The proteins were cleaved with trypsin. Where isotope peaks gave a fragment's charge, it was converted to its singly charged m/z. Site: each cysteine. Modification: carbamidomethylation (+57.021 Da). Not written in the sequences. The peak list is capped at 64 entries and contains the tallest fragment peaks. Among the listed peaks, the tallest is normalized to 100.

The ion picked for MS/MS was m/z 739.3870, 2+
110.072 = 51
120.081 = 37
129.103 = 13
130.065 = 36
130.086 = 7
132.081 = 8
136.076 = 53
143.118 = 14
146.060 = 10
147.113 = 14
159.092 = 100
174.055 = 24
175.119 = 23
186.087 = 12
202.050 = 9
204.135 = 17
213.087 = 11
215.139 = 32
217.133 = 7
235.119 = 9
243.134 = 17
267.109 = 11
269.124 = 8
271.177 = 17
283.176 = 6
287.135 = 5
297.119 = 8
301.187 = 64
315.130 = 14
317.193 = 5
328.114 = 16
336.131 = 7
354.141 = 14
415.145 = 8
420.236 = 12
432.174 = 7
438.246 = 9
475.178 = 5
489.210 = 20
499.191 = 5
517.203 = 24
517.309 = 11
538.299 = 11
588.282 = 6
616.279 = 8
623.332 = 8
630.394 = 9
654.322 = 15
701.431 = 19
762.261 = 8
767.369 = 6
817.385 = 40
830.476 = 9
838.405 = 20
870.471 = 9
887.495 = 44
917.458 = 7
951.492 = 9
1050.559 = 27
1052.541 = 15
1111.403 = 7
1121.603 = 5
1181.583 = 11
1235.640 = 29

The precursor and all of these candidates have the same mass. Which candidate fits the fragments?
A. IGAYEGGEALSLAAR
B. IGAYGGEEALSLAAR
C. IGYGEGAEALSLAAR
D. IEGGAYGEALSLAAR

Option D.

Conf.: 0.99
What each peak is: 136.076 = imm(Y), 175.119 = y1, 186.087 = internal GGA, 215.139 = a2, 243.134 = b2, 315.130 = internal EGGA, 317.193 = y3, 517.309 = y5, 630.394 = y6, 701.431 = y7, 830.476 = y8, 870.471 = y9-NH3, 887.495 = y9, 1050.559 = y10, 1121.603 = y11, 1235.640 = y13